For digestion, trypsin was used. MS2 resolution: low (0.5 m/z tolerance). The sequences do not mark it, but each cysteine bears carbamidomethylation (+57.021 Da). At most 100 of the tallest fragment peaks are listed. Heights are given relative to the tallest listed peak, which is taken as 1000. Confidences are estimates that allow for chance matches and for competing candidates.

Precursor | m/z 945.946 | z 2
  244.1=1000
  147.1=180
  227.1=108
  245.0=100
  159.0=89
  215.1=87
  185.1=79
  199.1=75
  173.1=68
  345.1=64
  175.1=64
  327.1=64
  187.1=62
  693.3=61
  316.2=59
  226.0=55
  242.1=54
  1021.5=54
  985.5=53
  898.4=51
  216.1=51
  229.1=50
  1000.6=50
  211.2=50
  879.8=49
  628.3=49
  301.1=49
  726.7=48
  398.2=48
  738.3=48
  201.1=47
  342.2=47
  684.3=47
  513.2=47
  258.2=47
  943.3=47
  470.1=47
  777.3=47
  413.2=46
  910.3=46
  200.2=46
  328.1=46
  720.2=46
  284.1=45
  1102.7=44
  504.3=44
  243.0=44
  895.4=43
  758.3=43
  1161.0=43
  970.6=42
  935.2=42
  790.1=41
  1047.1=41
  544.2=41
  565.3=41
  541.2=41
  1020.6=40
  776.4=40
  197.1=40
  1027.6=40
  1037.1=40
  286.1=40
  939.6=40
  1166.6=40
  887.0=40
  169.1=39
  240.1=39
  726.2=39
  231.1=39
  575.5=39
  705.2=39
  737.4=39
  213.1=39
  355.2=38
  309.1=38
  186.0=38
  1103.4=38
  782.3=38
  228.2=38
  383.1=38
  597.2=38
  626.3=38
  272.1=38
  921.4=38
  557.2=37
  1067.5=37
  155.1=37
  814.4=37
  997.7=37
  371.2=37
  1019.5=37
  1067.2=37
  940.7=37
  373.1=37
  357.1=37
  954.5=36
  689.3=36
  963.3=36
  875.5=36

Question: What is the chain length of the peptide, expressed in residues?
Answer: Length: 18 residues.

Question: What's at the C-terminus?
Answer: Q, glutamine.

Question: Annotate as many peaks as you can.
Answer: y1 +Q at 147.1, y2 +P at 244.1, b3 +SDL at 316.2, b4 +G at 373.1, b5 +P at 470.1, b6 +S at 557.2, b7 +Y at 720.2, b8 +G at 777.3, y2-NH3 at 227.1, y5-H2O at 513.2, b2-H2O at 185.1, b4-H2O at 355.2, a2 at 175.1, immonium W at 159.0

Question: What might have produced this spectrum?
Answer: SDLGPSYGGWQVLDATPQ (confidence 99%)